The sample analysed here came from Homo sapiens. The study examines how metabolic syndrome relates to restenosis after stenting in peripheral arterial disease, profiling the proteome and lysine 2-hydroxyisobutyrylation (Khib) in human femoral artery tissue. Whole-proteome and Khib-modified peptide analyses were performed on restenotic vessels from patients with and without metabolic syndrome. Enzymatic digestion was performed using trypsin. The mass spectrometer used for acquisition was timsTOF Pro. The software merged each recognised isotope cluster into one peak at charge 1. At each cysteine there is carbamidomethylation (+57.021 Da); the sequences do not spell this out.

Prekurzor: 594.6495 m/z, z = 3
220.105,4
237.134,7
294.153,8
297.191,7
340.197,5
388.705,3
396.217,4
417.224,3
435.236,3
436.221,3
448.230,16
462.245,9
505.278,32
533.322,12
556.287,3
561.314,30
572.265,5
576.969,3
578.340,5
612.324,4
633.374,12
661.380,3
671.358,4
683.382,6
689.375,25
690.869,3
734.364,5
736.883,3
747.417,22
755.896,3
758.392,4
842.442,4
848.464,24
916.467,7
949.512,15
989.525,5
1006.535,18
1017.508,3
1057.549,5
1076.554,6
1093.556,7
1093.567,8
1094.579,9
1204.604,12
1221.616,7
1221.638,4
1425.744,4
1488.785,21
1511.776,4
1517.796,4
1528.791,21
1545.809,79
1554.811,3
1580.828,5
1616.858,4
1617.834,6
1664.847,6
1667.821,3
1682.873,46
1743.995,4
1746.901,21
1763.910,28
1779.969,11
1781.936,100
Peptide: VHGPGIQSGTTNKPNKF
Match confidence: 0.99
Elemental formula: C78H124N24O24 | Monoisotopic mass: 1780.9220 Da | Share of listed intensity explained: 74% | Bond coverage: 13 of 16 | Protein: Filamin-A (FLNA, P21333) | Protein's organism: Homo sapiens | Neutral mass: 1780.927 Da
Peak labels:
237.13,b2
294.15,b3
340.20,internal-NKP
388.71,b8++
448.23,b5
505.28,y4
533.32,a6
561.31,b6
633.37,y5
661.38,a7
671.36,b7-H2O
689.38,b7
747.42,y6
758.39,b8-H2O
848.46,y7
916.47,b10-H2O
949.51,y8
1006.54,y9
1017.51,b11-H2O
1093.57,y10
1094.58,y10 iso1
1204.60,y11-NH3
1221.62,y11
1488.79,y14
1528.79,y15-NH3
1545.81,y15
1616.86,b16
1664.85,y16-H2O
1682.87,y16
1781.94,prec